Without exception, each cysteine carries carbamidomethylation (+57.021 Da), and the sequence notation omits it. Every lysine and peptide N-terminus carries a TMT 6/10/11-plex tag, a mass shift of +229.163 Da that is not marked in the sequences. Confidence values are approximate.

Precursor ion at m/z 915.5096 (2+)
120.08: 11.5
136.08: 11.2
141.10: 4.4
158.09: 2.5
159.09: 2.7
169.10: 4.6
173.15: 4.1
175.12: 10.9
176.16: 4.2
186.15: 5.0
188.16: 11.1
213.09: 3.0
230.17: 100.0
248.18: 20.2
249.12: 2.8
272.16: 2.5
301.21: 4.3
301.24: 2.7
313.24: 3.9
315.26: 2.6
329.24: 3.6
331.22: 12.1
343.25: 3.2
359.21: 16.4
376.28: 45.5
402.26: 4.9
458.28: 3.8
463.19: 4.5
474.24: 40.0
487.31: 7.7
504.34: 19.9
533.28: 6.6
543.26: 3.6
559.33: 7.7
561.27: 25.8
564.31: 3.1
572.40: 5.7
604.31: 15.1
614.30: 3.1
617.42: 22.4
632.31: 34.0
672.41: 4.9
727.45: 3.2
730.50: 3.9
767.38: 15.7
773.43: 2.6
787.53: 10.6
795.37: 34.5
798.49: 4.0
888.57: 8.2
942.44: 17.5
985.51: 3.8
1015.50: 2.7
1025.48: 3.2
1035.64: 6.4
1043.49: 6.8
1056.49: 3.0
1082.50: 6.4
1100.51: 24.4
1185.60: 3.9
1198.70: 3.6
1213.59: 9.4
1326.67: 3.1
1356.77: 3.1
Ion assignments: 120.08 = immonium F | 136.08 = immonium Y | 230.17 = tag ion | 249.12 = internal FT | 272.16 = internal TGI | 331.22 = a1 | 359.21 = b1 | 376.28 = y1 | 474.24 = b2 | 487.31 = y2-NH3 | 504.34 = y2 | 533.28 = a3 | 543.26 = b3-H2O | 561.27 = b3 | 604.31 = a4 | 614.30 = b4-H2O | 617.42 = y3 | 632.31 = b4 | 730.50 = y4 | 767.38 = a5 | 787.53 = y5 | 795.37 = b5 | 888.57 = y6 | 942.44 = b6 | 1015.50 = a7 | 1025.48 = b7-H2O | 1035.64 = y7 | 1043.49 = b7 | 1082.50 = b8-H2O | 1100.51 = b8 | 1185.60 = a9 | 1198.70 = y8 | 1213.59 = b9 | 1326.67 = b10 | 1356.77 = y10
Rank 1: EDSAYFTGILQK - 0.99
Error: +3.8 ppm | Explained intensity: 79% | Backbone bonds with an ion: 11 of 11 | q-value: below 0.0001 | Protein's organism: Mus musculus | Order taken from the database: none

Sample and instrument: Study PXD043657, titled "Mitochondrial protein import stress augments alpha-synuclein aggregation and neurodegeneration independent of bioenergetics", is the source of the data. The sample under study is from Mus musculus. Recorded for this sample: material: spinal cord, Triton X-100 insoluble fraction; extract: 0.5% Triton X-100 insoluble fraction. The proteins underwent trypsin digestion. Instrument: Orbitrap Fusion Lumos.